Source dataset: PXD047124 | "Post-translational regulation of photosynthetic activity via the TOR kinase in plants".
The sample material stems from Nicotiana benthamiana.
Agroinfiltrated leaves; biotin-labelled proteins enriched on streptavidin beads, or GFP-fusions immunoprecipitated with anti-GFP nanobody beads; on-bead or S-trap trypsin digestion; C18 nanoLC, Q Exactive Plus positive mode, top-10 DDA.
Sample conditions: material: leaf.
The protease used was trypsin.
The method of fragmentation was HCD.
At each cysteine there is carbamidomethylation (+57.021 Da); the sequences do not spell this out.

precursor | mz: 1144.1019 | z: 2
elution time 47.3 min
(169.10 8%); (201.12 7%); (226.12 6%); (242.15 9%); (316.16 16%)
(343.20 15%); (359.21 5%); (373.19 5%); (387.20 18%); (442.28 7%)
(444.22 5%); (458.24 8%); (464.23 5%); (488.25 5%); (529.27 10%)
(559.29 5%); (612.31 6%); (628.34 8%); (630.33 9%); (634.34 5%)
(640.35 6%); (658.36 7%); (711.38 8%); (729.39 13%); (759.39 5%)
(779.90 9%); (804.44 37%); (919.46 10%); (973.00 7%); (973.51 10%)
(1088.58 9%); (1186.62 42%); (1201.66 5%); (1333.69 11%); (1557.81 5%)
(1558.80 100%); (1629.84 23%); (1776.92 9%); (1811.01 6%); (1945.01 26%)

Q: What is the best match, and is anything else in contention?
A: AAVTPAFAPQFPGLN[Deamidated]GLGISMAR [99%]

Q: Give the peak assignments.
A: int. PA = 169.10; int. VT = 201.12; int. PQ = 226.12; b3 = 242.15; int. PAF = 316.16; b4 = 343.20; int. PQF = 373.19; int. PAFA = 387.20; int. FAPQ = 444.22; y4 = 464.23; int. PAFAPQ = 612.31; y6 = 634.34; b7-H2O = 640.35; b7 = 658.36; b8-H2O = 711.38; b8 = 729.39; y15^2 = 779.90; y8 = 804.44; y9 = 919.46; y19^2 = 973.00; y19^2 isotope = 973.51; y12 = 1186.62; y13 = 1333.69; y15 = 1558.80; y16 = 1629.84; y17 = 1776.92; y19 = 1945.01

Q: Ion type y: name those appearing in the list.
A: y4, y6, y8, y9, y12, y13, y15, y16, y17 and y19.

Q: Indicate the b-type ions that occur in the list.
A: b3, b4, b7 and b8.

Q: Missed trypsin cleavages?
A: Missed sites: 0.